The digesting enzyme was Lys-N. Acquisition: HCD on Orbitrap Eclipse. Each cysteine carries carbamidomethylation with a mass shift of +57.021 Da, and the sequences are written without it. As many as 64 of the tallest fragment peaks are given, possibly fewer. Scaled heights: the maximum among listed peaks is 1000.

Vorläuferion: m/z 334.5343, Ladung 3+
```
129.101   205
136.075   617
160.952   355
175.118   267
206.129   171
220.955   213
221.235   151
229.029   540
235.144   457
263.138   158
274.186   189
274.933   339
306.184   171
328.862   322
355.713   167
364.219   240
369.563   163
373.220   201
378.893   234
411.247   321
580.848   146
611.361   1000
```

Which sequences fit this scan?
KYVSLHVR
Match confidence: almost certain
Lower-ranked matches: none

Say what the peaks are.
{"175.118": "y1", "274.186": "y2", "411.247": "y3", "206.129": "y3(2+)", "611.361": "y5", "306.184": "y5(2+)", "373.220": "b3-H2O", "235.144": "internal-YV-CO", "263.138": "internal-YV", "136.075": "Imm-Y"}

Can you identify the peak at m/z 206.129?
At m/z 206.129: y3(2+), corresponding to the last 3 residues (HVR), charge 2+.

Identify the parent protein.
N-alpha-acetyltransferase 10 (NAA10, P41227), residues 105 to 112 (not unique: other genes encoding it, 1).